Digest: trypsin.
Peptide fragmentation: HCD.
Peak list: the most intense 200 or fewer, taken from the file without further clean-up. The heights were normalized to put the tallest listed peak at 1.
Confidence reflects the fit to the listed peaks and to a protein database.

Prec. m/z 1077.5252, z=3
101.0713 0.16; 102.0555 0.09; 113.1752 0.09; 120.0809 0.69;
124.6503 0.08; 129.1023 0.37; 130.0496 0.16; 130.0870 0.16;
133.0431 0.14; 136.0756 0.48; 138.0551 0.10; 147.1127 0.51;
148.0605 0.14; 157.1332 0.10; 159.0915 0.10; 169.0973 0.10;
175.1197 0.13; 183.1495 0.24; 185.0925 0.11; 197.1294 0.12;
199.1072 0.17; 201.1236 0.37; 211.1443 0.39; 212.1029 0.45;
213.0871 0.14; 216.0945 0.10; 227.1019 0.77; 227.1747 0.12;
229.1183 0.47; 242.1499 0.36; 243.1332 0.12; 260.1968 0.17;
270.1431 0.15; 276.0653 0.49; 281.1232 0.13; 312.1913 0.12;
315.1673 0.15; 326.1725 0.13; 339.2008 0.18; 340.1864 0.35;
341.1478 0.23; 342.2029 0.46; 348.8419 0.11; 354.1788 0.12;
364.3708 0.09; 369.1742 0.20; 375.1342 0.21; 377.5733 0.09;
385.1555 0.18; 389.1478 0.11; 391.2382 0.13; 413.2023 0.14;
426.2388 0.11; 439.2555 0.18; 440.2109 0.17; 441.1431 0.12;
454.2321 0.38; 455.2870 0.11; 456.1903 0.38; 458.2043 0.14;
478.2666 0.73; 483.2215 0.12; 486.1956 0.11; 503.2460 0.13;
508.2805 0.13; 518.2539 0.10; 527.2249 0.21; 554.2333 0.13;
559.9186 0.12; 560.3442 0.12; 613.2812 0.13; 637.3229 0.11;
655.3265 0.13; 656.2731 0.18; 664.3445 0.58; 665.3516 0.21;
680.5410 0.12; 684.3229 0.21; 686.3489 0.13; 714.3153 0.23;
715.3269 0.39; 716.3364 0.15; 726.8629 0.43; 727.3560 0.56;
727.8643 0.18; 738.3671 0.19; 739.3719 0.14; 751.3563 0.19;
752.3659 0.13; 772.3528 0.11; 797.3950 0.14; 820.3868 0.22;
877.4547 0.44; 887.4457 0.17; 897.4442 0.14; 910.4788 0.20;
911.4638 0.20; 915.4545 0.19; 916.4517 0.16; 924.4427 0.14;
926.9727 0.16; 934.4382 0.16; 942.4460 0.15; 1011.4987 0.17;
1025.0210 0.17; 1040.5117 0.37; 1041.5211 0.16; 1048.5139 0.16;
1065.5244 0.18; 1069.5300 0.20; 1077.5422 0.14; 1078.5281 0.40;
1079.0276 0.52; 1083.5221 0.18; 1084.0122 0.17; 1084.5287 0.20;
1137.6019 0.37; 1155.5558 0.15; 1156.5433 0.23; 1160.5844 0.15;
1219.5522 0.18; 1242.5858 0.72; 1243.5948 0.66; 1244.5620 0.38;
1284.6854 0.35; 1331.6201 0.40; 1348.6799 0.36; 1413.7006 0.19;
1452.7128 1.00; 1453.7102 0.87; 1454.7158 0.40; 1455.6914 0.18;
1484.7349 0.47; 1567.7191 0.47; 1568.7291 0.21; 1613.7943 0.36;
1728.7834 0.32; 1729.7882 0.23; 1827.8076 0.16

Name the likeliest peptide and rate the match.
SSIQSTFSINPEIVC[+57.0215]DPLSDYNVWSMLK (99%)

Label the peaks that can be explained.
y1 +K = 147.1127, y2 +L = 260.1968, y3 +M = 391.2382, y4 +S = 478.2666, y5 +W = 664.3445, y7 +NV = 877.4547, y8 +Y = 1040.5117, y9 +D = 1155.5558, y10 +S = 1242.5858, y12 +PL = 1452.7128, y12++ = 726.8629, y13 +D = 1567.7191, y18++ = 1083.5221, b5 = 503.2460, b7 +TF = 751.3563, b10 +SIN = 1065.5244, y1-H2O = 129.1023, y1-NH3 = 130.0870, y10-NH3++ = 613.2812, b3-H2O = 270.1431, b8-H2O = 820.3868, b9-NH3 = 934.4382, b10-NH3 = 1048.5139, internal SIN = 315.1673, internal DPL = 326.1725, internal PEI = 340.1864, internal NPE = 341.1478, internal EIV = 342.2029, internal VC[+57.0215]D = 375.1342, internal DPLS = 413.2023, internal PEIV = 439.2555, internal INPE = 454.2321, internal PEIVC[+57.0215]D = 714.3153, imm(Q) = 101.0713, imm(E) = 102.0555, imm(F) = 120.0809, imm(C(cam)) = 133.0431, imm(Y) = 136.0756, imm(W) = 159.0915, y5 13C = 665.3516, b7 13C = 752.3659, y8 13C = 1041.5211, y10 13C = 1243.5948, y12 13C = 1453.7102, y12 13C2 = 1454.7158, y13 13C = 1568.7291